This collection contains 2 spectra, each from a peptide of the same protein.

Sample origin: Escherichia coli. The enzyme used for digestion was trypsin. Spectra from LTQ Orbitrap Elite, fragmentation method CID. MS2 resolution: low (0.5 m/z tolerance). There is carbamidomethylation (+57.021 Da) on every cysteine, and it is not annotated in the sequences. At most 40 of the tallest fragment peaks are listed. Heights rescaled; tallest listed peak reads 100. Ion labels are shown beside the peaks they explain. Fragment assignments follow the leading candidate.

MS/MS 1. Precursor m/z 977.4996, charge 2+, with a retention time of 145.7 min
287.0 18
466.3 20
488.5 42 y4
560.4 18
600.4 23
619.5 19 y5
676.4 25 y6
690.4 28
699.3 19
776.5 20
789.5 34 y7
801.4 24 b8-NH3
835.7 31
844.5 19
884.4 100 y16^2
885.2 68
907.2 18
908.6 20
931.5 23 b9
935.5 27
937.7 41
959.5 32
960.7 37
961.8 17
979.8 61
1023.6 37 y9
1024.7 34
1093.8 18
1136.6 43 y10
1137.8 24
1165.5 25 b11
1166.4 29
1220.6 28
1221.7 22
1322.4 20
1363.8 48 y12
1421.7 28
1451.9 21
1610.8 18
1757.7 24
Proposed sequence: SVPGYSNIISM[+15.9949]IGMLAER, probability 99%

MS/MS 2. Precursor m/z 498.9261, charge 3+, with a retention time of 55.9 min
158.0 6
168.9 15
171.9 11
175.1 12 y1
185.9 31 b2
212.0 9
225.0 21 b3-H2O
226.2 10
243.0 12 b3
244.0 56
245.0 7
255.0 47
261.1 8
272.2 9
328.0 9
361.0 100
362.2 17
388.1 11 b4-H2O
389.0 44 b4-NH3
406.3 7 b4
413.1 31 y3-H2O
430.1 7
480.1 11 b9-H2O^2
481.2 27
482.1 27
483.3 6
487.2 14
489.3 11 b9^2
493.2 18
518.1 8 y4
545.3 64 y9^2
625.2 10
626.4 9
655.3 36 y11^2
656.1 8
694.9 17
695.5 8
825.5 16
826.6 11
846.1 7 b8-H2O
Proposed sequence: ANGYSELEISQKR, probability 99%

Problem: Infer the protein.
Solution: Carboxy-S-adenosyl-L-methionine synthase (cmoA, Q8XCH6).

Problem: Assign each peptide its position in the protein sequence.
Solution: SVPGYSNIISMIGMLAER (35-52), ANGYSELEISQKR (187-199).

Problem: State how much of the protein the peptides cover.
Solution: That is 31 of 247 residues, so 13%.